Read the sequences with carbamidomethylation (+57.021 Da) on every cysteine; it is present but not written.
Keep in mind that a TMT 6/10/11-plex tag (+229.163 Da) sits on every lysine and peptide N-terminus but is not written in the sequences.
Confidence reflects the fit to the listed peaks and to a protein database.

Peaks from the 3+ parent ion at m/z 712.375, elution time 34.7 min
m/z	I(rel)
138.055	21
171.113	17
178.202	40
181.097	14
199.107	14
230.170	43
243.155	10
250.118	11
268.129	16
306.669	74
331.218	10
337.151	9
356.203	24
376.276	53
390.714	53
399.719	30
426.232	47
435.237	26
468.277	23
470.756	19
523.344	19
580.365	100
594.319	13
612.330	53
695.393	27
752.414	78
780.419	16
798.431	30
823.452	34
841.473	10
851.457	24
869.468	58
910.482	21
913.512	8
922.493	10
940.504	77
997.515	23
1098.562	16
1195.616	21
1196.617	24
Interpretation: TH[Oxidation]QVSAAPTSSAGDGFK - 0.50
Measured neutral mass: 2134.103 Da
Explained peaks: y3 = 580.365; y5 = 752.414; b7 = 940.504; b3^2 = 306.669; b6 = 869.468; b3 = 612.330; y1 = 376.276; b5-H2O^2 = 390.714; b6-H2O^2 = 426.232; tag ion = 230.170; y6 = 823.452; b5 = 798.431; b5^2 = 399.719; y4 = 695.393; b6^2 = 435.237; b4^2 = 356.203; b6-H2O = 851.457; y10 isotope = 1196.617; y8 = 997.515; y10 = 1195.616; y7 = 910.482; y2 = 523.344; b7^2 = 470.756; internal-PT-CO = 171.113; y9 = 1098.562; b5-H2O = 780.419; internal-PT-H2O = 181.097; internal-PT = 199.107; b3-H2O = 594.319; b1 = 331.218; b7-H2O = 922.493; a6 = 841.473

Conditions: Material from Mus musculus was analysed. Experimental condition: run type: fraction series; material: liver; genotype: Hlcs floxed; time: 24 h fasted; tmt mix: eGFP-injected control and iCre-injected Hlcs liver knockout; fraction: 13. The peptides come from proteins digested with trypsin. Spectra were recorded on Orbitrap Fusion Lumos using HCD fragmentation.